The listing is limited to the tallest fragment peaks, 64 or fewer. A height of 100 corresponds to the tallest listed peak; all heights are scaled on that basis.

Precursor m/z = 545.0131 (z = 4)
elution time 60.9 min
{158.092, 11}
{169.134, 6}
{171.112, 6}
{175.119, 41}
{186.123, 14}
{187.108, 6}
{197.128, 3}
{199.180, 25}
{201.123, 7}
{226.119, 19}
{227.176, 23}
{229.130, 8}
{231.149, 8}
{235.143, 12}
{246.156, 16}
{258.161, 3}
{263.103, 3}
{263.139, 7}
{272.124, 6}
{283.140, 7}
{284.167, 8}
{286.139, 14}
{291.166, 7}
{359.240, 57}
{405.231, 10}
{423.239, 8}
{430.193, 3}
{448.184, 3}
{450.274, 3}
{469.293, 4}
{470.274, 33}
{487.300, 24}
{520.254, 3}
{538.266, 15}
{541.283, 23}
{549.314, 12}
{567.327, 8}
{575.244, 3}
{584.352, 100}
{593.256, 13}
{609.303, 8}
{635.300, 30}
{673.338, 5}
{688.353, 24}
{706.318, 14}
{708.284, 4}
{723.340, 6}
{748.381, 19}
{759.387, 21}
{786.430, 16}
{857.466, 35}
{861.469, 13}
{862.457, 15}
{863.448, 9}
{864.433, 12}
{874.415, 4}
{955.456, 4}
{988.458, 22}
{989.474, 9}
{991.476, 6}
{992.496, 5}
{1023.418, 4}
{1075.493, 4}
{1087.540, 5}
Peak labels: 158.092 is y1-NH3 | 175.119 is y1 | 186.123 is int(GK) | 226.119 is int(PQ) | 229.130 is y2-NH3 | 246.156 is y2 | 258.161 is b2-H2O | 263.103 is int(FD) | 284.167 is y5-NH3^2 | 359.240 is y3 | 405.231 is b3-H2O | 423.239 is b3 | 430.193 is int(DGKE) | 448.184 is int(FDAN) | 470.274 is y4-NH3 | 487.300 is y4 | 520.254 is b4-H2O | 538.266 is b4 | 567.327 is y5-NH3 | 584.352 is y5 | 609.303 is b5 | 706.318 is b6-NH3 | 723.340 is b6 | 991.476 is y8
Top candidate: KFFDANYDGKEYDPQLAR
Assignment confidence: firm
PTMs: none
Chemical formula: C99H141N25O31
Calculated mass: 2176.0225 Da
Precursor error: +0.3 ppm
Bond coverage: 10 of 17
Measured neutral mass: 2176.023 Da
Order not shown by the fragments: K1-F3, Y7-K10, E11-D13

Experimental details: The sample: organism: Carassius carassius. Proteins were proteolysed with trypsin. Run on Q Exactive.